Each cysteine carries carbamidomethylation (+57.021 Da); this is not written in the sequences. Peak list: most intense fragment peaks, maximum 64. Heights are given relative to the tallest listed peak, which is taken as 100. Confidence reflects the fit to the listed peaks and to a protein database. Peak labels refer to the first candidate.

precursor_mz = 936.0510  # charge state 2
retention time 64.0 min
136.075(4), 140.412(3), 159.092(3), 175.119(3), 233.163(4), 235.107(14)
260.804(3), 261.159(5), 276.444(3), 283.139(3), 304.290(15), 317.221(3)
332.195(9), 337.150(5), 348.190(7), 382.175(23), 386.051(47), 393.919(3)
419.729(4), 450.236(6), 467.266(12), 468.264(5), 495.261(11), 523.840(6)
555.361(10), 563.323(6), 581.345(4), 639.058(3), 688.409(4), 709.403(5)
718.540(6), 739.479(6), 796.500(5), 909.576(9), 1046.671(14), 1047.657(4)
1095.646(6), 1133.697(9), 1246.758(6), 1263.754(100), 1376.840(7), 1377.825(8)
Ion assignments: 175.119 = y1; 555.361 = y5; 796.500 = y7; 909.576 = y8; 1263.754 = y11; 1376.840 = y12; 235.107 = b2; 382.175 = b3; 495.261 = b4; 467.266 = a4; 233.163 = FL-CO internal; 261.159 = FL internal; 332.195 = AFL internal; 581.345 = PAWLL internal; 709.403 = PAWLLQ internal; 136.075 = Y immonium; 159.092 = W immonium
Best match: YAFLLPAWLLQPIAVR
Match probability: 99%
Modified residues: none
Molecular formula: C94H143N21O19
Calculated monoisotopic mass: 1870.0869 Da
Mass error: +0.3 ppm
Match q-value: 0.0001
Species: Toxoplasma gondii
Measured neutral mass: 1870.087 Da

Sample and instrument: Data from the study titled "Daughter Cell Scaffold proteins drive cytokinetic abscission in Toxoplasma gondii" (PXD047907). The biological material was derived from Toxoplasma gondii GT1. The study characterises Daughter Cell Scaffold proteins (DCS1, DCS2, PP2A-B2/DCS3) needed for cytokinetic abscission in Toxoplasma gondii tachyzoites. HA-tagged auxin-degradable strains and the parental Tir1 strain were used in anti-HA co-immunoprecipitations, with input and bound fractions analysed by mass spectrometry to find interacting partners. The sample: material: tachyzoites. Digest: trypsin. Mass spectrometer: Q Exactive.